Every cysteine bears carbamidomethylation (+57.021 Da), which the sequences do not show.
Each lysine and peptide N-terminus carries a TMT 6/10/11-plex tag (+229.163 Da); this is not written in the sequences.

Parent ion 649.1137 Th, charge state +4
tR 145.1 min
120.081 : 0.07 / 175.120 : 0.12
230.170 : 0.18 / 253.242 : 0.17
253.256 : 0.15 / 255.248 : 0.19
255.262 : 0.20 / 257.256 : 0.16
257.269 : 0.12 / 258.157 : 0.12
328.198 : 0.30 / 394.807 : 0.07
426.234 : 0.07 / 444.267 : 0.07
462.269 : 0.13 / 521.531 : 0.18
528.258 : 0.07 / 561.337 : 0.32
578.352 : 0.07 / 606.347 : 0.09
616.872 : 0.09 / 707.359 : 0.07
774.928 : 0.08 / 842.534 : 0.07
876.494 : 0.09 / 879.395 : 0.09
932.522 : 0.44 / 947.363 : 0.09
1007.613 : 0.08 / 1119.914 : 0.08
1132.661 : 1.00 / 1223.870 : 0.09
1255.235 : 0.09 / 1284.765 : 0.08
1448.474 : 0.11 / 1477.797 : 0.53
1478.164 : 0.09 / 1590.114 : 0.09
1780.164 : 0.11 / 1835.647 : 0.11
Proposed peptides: {"KTESIDVMDAIGSNIVVSTR": "probable"}
PTMs: only the fixed ones
Molecular formula: C105[13C]8H195N27[15N]2O37S
Calculated monoisotopic mass: 2592.4198 Da
Precursor error: +2.3 ppm
Matched intensity: 47%
Bonds covered: 7 of 19
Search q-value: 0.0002
Measured neutral mass: 2592.426 Da
Residues whose order the peaks leave open: K1-D6, V7-D9, G12-I15, V17-T19
Ion assignments: 175.120: y1, 230.170: whole tag, 258.157: y2-H2O, 444.267: b4-NH3²⁺, 462.269: y4, 561.337: y5, 774.928: b10²⁺, 932.522: y9, 1132.661: b6, 1477.797: b9

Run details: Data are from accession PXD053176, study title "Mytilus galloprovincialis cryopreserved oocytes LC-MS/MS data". The origin of the sample is Mytilus galloprovincialis. The sample: material: oocytes; multiplexed conditions: seawater control, DMSO 1.5 M, ethylene glycol 1.5 M, each cryoprotectant with flash freezing or monitored slow freezing; fraction: 6. The sample was digested using trypsin. Tandem mass spectra were obtained on LTQ Orbitrap Elite.